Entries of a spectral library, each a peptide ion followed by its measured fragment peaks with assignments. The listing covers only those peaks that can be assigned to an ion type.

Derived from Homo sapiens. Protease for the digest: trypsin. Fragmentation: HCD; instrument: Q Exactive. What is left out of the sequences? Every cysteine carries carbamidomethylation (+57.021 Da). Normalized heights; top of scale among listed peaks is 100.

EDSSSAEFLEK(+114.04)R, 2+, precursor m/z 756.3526
```text
(806.454 100.00%) y5
(935.497 69.73%) y6
(417.258 64.65%) y2
(659.385 60.45%) y4
(546.301 56.93%) y3
(1006.534 47.90%) y7
(314.099 44.68%) b3-18
(175.119 39.82%) y1
(1093.568 37.26%) y8
(227.067 31.49%) b2-18
(245.077 30.35%) b2
(332.109 16.38%) b3
(1180.599 15.11%) y9
(401.131 13.33%) b4-18
(917.483 12.78%) y6-18
(201.087 11.25%) internal AE
(217.082 11.25%) a2
(159.077 11.12%) internal SA
(102.056 10.07%) a1
(1267.629 9.35%) y10
(270.109 8.17%) internal SAE-18
(203.066 8.08%) internal DS
(488.163 7.69%) b5-18
(288.120 7.58%) internal SAE
```
ID confidence: confident, 99%